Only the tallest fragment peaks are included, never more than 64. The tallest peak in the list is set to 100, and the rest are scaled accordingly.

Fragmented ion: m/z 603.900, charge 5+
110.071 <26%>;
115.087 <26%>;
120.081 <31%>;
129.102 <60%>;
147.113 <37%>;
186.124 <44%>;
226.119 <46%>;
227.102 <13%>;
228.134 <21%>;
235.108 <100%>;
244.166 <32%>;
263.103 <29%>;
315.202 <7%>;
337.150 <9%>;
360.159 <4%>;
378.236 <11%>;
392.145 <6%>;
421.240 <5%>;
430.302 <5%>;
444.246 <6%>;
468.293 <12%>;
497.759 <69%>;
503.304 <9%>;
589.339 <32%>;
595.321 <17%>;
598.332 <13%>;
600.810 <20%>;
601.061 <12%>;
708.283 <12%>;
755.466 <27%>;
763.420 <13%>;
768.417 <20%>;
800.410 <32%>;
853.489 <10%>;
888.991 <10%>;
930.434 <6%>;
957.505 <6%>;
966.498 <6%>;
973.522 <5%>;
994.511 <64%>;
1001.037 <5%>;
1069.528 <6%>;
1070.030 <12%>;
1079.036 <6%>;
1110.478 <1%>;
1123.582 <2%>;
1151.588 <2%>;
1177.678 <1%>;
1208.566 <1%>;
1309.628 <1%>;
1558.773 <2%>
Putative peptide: DFEPQPGNMSHPRPWLGLDHFNKAPK
Match probability: 90%
Other possibilities: nothing close
Molecular formula: C137H199N39O37S
Calculated mass: 3014.4610 Da
Share of listed intensity explained: 39%
Bond coverage: 8 of 25
Ion assignments:
235.11 a2
129.10 y1-H2O
147.11 y1
800.41 y21+++
244.17 y2
120.08 imm(F)
263.10 b2
110.07 imm(H)
315.20 y3
392.15 b3
421.24 y7++
1151.59 y20++

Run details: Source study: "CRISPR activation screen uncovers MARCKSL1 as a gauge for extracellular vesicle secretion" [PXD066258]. Source species: Homo sapiens. Proteolytic enzyme: trypsin. Fragmentation was done with HCD.